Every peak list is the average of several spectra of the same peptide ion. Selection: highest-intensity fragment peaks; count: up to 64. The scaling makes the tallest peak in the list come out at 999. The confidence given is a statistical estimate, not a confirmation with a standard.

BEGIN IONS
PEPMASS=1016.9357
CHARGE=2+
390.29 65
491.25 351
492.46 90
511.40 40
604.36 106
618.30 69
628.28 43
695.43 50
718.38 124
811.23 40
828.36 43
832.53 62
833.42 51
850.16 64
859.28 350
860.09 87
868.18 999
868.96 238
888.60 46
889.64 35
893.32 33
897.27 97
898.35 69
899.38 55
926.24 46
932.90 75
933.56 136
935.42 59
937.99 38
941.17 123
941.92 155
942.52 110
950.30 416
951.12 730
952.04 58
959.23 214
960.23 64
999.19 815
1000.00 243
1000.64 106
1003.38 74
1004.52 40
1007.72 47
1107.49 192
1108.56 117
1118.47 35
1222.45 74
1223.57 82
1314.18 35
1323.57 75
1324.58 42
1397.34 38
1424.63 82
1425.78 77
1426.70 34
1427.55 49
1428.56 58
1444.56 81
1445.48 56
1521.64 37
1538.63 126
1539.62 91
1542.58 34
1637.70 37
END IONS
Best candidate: S(ph)MPVNTTDSSTNNITTNR - 0.99
Mods: phosphorylation on S1
Theoretical neutral mass: 2031.8569 Da
Bond coverage: 12 of 17
Order not shown by the fragments: S1-M2, S9-T11, T16-R18
Fragment assignments: y3 at 390.29 | y4 at 491.25 | y5 at 604.36 | y6 at 718.38 | b7 at 811.23 | b8-H3PO4 at 828.36 | y7 at 832.53 | y16²⁺ at 868.18 | b8 at 926.24 | y8 or y17²⁺ at 933.56 | y9-NH3 at 1003.38 | y9-NH3+i at 1004.52 | y10 at 1107.49 | y10+i at 1108.56 | y11 at 1222.45 | y12 at 1323.57 | y12+i at 1324.58 | y13 at 1424.63 | y13+i at 1425.78 | b14-H3PO4 at 1444.56 | b14-H3PO4+i at 1445.48 | y14-NH3 at 1521.64 | y14 at 1538.63 | y14+i at 1539.62 | b14 at 1542.58 | y15 at 1637.70

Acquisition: The specimen is from Plasmodium falciparum. Precursor fragmentation: CID. Fragments were measured at unit resolution, so match them within 0.5 m/z.